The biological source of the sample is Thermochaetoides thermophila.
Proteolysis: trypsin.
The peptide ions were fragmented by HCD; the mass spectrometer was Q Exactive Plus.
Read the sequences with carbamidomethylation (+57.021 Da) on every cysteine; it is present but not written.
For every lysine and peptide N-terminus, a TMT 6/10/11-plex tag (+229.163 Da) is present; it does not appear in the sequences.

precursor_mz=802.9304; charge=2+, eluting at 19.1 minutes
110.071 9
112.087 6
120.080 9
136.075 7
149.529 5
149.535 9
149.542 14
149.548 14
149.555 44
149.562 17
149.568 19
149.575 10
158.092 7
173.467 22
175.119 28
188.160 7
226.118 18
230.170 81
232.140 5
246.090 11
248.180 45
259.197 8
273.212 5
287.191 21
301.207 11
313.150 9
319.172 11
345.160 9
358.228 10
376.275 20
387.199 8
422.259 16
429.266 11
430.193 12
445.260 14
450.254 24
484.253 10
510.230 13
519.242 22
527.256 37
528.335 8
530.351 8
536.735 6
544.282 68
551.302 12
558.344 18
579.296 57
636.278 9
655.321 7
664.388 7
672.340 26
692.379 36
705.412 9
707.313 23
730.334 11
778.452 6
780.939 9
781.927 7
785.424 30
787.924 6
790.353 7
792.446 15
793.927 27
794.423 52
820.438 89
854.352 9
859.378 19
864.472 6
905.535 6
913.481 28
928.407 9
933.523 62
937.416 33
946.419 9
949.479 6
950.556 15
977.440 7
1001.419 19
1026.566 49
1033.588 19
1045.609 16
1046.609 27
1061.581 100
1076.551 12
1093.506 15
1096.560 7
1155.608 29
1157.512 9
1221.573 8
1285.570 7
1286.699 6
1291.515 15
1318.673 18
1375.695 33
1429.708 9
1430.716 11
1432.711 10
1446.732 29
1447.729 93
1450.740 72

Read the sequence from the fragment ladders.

Precursor: m/z 802.9304; charge: 2+; neutral mass: 1603.846 Da.

We read the y series from the C-terminus, starting from water plus a proton (19.018):
y1 175.119: +156.101 = R
y2 232.140: +57.021 = G
y3 319.172: +87.032 = S
y5 544.282: +225.110 = a gap that fits P + Q (order open)
y6 672.340: +128.058 = Q
y7 785.424: +113.084 = L/I
y8 913.481: +128.057 = Q
y9 1026.566: +113.085 = L/I
y10 1155.608: +129.042 = E
y11 1318.673: +163.065 = Y
Beyond the last y ion, up to the whole peptide (MH+): 286.18 = G with the terminal +229.16

The b ladder begins at 1.007 (a proton) and is read from the N-terminus:
b1 287.191: +286.184 = G with the terminal +229.16
b2 450.254: +163.063 = Y
b3 579.296: +129.042 = E
b4 692.379: +113.083 = L/I
b5 820.438: +128.059 = Q
b6 933.523: +113.085 = L/I
b7 1061.581: +128.058 = Q
b9 1286.699: +225.118 = a gap that fits P + Q (order open)
Going from the last b ion to the whole peptide (MH+ minus water): 300.14 = a gap that this step does not resolve

Combined: GYELQLQ<gap 225.118>SGR. These steps give only the mass of each gap. L is written for L/I.

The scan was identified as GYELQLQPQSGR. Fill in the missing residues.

- PQ: calculated 225.111, observed 225.118
Total: 1603.852 Da calculated, 1603.846 Da from the precursor.

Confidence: 99%
Marked peaks:
175.119: y1
232.140: y2
319.172: y3
544.282: y5
672.340: y6
785.424: y7
913.481: y8
1026.566: y9
1155.608: y10
1318.673: y11
287.191: b1
450.254: b2
579.296: b3
692.379: b4
820.438: b5
933.523: b6
1061.581: b7
1286.699: b9
158.092: y1-NH3
527.256: y5-NH3
259.197: a1
422.259: a2
551.302: a3
664.388: a4
792.446: a5
1033.588: a7
793.927: precursor-H2O++
794.423: precursor-NH3++
226.118: internal QP
313.150: internal PQS
112.087: immonium R-NH3
136.075: immonium Y
230.170: whole tag